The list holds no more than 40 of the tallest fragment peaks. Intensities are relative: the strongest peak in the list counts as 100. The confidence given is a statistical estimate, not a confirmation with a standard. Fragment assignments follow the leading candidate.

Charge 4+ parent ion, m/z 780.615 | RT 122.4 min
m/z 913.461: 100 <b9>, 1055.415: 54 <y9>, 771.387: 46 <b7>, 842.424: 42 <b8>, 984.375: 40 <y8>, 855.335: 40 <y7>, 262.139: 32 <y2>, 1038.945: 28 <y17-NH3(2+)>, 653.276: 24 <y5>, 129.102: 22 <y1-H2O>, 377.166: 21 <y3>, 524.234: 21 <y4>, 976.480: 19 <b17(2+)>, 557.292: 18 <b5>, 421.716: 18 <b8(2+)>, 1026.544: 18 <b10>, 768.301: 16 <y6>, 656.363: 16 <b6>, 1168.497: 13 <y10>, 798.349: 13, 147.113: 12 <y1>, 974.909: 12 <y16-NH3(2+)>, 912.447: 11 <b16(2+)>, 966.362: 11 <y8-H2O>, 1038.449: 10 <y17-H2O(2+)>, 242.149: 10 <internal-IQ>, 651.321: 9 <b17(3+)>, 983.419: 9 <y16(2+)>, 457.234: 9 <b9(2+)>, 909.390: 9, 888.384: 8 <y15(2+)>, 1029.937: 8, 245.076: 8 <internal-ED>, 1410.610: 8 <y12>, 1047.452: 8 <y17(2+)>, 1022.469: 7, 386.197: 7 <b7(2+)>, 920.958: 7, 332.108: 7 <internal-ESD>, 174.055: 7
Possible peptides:
- KIEDAVDAAIQW(+3.99)LDHNQLAESDEFDDK (90%)
Modified residues: oxidation to kynurenine on W12
Formula: C134H203N35O51
Calculated monoisotopic mass: 3118.4367 Da
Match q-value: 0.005
Source protein: Uncharacterized protein (AXG93_3506s1130, A0A176VKF2)

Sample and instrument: The sample under study is from Marchantia polymorpha. The digestion used trypsin. Acquisition: HCD on Orbitrap Exploris 480.